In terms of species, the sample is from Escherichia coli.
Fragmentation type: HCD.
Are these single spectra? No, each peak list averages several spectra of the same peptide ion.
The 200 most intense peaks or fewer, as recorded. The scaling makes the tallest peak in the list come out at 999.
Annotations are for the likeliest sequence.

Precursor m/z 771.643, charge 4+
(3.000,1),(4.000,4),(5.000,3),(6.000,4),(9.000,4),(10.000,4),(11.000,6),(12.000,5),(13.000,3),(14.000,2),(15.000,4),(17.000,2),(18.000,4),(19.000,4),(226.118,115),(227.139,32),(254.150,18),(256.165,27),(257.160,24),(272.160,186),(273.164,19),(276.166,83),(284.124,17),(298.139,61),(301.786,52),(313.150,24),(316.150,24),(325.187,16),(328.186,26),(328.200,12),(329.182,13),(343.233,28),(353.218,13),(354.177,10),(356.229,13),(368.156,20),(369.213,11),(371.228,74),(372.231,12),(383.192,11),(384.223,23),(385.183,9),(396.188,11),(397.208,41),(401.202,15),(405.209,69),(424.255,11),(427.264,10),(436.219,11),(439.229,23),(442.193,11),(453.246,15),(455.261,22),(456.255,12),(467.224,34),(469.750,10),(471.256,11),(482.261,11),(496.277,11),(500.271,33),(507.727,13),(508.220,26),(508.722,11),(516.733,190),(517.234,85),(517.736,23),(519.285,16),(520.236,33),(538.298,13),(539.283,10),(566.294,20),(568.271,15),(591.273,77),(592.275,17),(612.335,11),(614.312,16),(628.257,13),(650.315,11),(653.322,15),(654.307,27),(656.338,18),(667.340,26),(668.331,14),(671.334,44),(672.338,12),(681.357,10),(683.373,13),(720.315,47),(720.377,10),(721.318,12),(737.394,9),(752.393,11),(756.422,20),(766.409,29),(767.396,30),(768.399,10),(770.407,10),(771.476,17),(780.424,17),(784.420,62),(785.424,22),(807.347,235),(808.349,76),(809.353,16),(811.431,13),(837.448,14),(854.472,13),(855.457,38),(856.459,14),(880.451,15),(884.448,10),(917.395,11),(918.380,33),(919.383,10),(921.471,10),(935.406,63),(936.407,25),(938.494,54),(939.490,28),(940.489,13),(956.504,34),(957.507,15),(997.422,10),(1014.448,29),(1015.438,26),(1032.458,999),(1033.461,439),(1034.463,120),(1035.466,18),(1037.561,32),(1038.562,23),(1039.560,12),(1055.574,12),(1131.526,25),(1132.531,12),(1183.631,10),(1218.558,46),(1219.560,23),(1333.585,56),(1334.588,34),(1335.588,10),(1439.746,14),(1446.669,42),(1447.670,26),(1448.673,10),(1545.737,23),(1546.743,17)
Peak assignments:
276.166	y2 +TR
405.209	y3 +E
520.236	y4 +D
591.273	y5 +A
720.315	y6 +E
807.347	y7 +S
935.406	y8 +Q
1032.458	y9 +P
516.733	y9(2+)
1131.526	y10 +V
1218.558	y11 +S
1333.585	y12 +D
1446.669	y13 +L
1545.737	y14 +V
272.160	b3 +SAL
371.228	b4 +V
500.271	b5 +E
614.312	b6 +N
671.334	b7 +G
784.420	b8 +I
855.457	b9 +A
956.504	b10 +T
1055.574	b11 +V
1183.631	b12 +Q
1439.746	b16
917.395	y8-H2O
918.380	y8-NH3
1014.448	y9-H2O
1015.438	y9-NH3
507.727	y9-H2O(2+)
508.220	y9-NH3(2+)
254.150	b3-H2O
353.218	b4-H2O
482.261	b5-H2O
653.322	b7-H2O
654.307	b7-NH3
766.409	b8-H2O
837.448	b9-H2O
938.494	b10-H2O
1037.561	b11-H2O
343.233	a4
756.422	a8
226.118	PQ internal
256.165	GVV internal
298.139	LDS-H2O internal
313.150	PQS internal
316.150	LDS internal
325.187	VPQ internal
328.186	VLD internal
329.182	TVQ internal
442.193	PQSE internal
628.257	PQSEAD internal
273.164	b3 isotope
372.231	b4 isotope
508.722	y9-NH3(2+) isotope
517.234	y9(2+) isotope
517.736	y9(2+) 2nd isotope
592.275	y5 isotope
672.338	b7 isotope
721.318	y6 isotope
785.424	b8 isotope
808.349	y7 isotope
809.353	y7 2nd isotope
856.459	b9 isotope
919.383	y8-NH3 isotope
936.407	y8 isotope
939.490	b10-H2O isotope
940.489	b10-H2O 2nd isotope
957.507	b10 isotope
1033.461	y9 isotope
1034.463	y9 2nd isotope
1035.466	y9 3rd isotope
1038.562	b11-H2O isotope
1039.560	b11-H2O 2nd isotope
1132.531	y10 isotope
1219.560	y11 isotope
1334.588	y12 isotope
1335.588	y12 2nd isotope
1447.670	y13 isotope
1448.673	y13 2nd isotope
1546.743	y14 isotope
Match: SALVENGIATVQAGAGVVLDSVPQSEADETR [0.99]
Formula: C129H215N37O50 | Monoisotopic mass: 3082.5419 Da | Cleavages seen: 24 of 30 | Protein match: Anthranilate synthase component 1 (trpE, P00895) | Position in protein: 470-500 | Taxon: Escherichia coli | Order not shown by the fragments: S1-L3, A13-G16, T30-R31